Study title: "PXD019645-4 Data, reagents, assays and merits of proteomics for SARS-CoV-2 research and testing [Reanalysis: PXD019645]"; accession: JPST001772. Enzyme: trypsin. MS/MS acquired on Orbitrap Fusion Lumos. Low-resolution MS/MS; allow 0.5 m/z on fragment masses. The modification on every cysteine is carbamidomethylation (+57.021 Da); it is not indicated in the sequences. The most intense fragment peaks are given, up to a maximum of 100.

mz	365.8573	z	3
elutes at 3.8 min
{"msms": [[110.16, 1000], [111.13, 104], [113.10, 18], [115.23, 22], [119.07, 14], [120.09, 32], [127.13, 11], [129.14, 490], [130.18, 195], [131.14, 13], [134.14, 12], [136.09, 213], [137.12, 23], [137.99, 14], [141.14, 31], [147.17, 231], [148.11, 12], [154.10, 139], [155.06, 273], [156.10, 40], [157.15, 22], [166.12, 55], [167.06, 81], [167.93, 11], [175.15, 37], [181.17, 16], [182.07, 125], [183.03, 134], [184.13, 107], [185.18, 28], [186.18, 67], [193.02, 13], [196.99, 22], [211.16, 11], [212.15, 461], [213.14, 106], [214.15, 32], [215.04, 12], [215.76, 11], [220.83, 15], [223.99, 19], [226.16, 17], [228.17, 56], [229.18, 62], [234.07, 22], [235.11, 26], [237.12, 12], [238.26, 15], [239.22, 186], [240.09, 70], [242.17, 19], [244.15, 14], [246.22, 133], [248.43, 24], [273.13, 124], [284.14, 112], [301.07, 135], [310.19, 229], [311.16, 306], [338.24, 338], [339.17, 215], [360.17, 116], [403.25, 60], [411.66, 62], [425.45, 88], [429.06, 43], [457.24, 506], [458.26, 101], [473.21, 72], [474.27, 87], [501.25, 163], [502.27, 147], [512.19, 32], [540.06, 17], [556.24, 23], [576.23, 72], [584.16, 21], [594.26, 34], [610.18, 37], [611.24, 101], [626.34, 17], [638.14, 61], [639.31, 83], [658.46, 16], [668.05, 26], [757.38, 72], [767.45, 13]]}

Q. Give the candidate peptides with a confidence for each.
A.
- [-17.0265]-QAGVYHPNVK (confident, 99%)

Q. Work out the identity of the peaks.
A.
imm H: 110.16
y4: 457.24
y1-H2O: 129.14
a3: 212.15
b6-H2O²⁺ or a4: 311.16
a2: 155.06
y1: 147.17
imm Y: 136.09
b2: 183.03
y2: 246.22
y4+i: 458.26
b6: 639.31
y6: 757.38
y2-H2O: 228.17
b2-NH3: 166.12
y5: 594.26

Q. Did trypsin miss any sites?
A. No, none.

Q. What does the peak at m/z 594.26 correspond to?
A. The ion at m/z 594.26 is y5, corresponding to the last 5 residues (HPNVK), charge 1+.

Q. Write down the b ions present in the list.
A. b2 and b6.

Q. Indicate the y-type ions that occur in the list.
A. y1, y2, y4, y5 and y6.